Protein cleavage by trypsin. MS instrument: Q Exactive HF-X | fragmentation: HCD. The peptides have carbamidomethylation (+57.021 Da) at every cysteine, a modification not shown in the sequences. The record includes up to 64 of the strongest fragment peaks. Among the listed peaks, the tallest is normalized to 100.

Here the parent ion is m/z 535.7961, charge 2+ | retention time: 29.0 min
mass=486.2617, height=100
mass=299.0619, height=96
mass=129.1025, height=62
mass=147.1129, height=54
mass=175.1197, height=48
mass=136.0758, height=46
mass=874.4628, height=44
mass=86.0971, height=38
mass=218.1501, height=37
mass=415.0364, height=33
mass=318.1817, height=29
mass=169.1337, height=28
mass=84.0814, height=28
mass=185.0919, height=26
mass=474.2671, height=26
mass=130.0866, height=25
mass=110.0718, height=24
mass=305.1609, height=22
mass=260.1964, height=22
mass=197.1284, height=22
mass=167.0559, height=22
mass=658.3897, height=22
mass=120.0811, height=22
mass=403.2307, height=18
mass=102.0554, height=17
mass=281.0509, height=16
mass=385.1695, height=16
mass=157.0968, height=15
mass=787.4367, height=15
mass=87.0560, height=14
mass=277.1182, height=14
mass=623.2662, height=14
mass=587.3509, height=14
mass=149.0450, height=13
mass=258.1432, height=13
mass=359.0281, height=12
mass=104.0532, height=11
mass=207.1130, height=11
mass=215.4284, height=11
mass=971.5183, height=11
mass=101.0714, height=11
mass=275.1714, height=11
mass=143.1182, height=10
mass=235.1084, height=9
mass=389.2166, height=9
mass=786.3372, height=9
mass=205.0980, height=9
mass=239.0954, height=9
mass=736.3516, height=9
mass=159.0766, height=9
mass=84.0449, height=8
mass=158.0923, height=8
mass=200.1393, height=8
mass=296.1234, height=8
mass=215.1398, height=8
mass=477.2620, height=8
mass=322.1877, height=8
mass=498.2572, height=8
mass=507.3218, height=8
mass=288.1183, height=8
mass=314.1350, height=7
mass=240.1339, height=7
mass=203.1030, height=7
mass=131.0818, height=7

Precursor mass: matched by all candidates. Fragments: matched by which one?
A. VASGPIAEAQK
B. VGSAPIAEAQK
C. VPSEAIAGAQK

Option C.

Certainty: 99%
Assigned peaks:
84.0449  Imm-E-H2O
84.0814  Imm-K-NH3
86.0971  Imm-L/I
101.0714  Imm-Q
102.0554  Imm-E
129.1025  y1-H2O
130.0866  y1-NH3
147.1129  y1
169.1337  a2
197.1284  b2
258.1432  y2-NH3
275.1714  y2
288.1183  internal-SEA
296.1234  internal-PSE-H2O
314.1350  internal-PSE
385.1695  internal-PSEA
403.2307  y4
474.2671  y5
486.2617  y10 2+
498.2572  internal-PSEAI
587.3509  y6
658.3897  y7
787.4367  y8
874.4628  y9
971.5183  y10